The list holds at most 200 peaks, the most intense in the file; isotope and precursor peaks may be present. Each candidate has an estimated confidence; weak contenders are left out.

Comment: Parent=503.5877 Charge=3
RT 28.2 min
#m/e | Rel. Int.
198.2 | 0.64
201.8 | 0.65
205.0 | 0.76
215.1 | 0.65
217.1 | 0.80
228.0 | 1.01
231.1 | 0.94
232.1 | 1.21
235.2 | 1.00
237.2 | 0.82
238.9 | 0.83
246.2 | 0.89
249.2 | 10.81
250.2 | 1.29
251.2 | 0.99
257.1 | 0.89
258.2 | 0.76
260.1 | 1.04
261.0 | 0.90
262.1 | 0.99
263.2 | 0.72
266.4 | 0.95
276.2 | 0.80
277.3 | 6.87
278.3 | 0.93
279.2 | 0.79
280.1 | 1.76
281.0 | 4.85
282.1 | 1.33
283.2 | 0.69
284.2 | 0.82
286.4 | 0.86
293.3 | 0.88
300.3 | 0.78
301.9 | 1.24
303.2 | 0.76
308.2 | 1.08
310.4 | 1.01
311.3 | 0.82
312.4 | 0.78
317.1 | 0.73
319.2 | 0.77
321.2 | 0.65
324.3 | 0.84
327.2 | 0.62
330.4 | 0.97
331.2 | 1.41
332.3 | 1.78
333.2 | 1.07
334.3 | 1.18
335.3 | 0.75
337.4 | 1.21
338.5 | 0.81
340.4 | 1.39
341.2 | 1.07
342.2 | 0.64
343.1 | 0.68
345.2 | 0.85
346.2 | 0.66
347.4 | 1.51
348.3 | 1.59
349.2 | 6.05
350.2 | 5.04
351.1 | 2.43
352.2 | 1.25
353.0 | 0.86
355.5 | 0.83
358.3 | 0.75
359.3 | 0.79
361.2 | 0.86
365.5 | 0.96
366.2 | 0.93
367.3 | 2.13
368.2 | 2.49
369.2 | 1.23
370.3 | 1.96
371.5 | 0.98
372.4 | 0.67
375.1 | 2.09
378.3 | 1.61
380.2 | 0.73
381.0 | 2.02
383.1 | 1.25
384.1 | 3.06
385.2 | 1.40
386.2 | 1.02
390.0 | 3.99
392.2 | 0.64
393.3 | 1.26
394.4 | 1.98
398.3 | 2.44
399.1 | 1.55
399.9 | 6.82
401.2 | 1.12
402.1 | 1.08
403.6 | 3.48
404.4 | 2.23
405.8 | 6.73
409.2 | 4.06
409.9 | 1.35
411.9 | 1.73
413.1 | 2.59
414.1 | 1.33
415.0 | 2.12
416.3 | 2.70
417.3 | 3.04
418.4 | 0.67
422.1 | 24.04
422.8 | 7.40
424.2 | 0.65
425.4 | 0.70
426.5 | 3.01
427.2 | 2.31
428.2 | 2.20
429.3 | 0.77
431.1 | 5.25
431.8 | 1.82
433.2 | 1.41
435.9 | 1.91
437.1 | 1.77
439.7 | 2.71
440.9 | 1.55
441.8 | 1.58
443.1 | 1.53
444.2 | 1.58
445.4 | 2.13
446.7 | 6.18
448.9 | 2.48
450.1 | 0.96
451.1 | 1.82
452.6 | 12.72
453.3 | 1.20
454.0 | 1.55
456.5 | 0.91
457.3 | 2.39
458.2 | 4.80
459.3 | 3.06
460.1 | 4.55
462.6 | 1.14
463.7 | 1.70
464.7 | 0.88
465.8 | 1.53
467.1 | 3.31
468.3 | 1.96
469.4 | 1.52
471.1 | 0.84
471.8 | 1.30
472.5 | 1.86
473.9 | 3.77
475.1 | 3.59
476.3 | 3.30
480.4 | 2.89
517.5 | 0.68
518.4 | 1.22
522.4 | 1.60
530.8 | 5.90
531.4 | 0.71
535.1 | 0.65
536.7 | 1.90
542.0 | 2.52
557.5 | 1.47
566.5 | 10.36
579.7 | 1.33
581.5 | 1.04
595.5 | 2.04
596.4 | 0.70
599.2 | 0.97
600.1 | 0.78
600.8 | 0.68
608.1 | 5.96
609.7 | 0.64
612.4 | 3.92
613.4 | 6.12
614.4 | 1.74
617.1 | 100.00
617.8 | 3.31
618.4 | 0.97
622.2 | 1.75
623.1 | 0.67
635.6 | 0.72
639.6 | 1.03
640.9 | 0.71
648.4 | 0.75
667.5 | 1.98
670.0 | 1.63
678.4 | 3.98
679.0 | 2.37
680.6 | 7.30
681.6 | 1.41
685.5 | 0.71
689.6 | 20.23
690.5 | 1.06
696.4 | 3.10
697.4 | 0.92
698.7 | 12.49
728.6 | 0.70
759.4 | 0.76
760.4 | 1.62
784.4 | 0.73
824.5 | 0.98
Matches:
1) LYTAVHQTDAYAR (very strong)
Cleavages seen: 6 of 12
Order taken from the database: A4-Q7, T8-D9, Y11-R13
Peaks accounted for: 249.2 a2+, 277.3 b2+, 409.2 y3+, 480.4 y4+, 566.5 y10++, 617.1 y11++, 689.6 y12-H2O++, 696.4 y6+, 697.4 y6+ isotope, 698.7 y12++

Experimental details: Source species: Trypanosoma cruzi Dm28c. Conditions of this sample: strain: Dm28c; genotype: wild type. Proteolysis was carried out with trypsin. The instrument in this experiment was LTQ Orbitrap XL ETD. Fragments were measured at unit resolution, so match them within 0.5 m/z.